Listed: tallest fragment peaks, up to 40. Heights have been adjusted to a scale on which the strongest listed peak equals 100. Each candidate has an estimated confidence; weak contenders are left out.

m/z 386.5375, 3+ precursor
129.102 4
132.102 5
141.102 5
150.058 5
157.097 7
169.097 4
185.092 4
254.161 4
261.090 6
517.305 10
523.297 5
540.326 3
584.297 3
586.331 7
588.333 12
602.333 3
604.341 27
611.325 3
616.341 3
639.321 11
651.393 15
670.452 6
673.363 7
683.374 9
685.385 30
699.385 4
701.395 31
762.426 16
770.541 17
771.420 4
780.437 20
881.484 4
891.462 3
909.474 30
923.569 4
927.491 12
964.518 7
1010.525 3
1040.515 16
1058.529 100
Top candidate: VPRAPTKEEM
Certainty: 60%
Precursor neutral mass: 1156.591 Da
Peaks accounted for: 150.058 -> y1 | 261.090 -> y2-H2O | 523.297 -> int(PRAPT) | 651.393 -> int(PRAPTK) | 1040.515 -> y9-H2O | 1058.529 -> y9

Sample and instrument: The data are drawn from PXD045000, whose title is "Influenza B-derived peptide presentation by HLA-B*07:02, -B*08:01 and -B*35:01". The sample derives from Homo sapiens. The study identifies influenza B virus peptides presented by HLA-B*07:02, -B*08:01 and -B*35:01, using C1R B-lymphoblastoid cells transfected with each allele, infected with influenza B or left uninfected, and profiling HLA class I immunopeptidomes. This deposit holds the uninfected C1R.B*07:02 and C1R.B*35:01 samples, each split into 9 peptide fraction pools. Digestion enzyme: none used. The spectra were recorded on Q Exactive.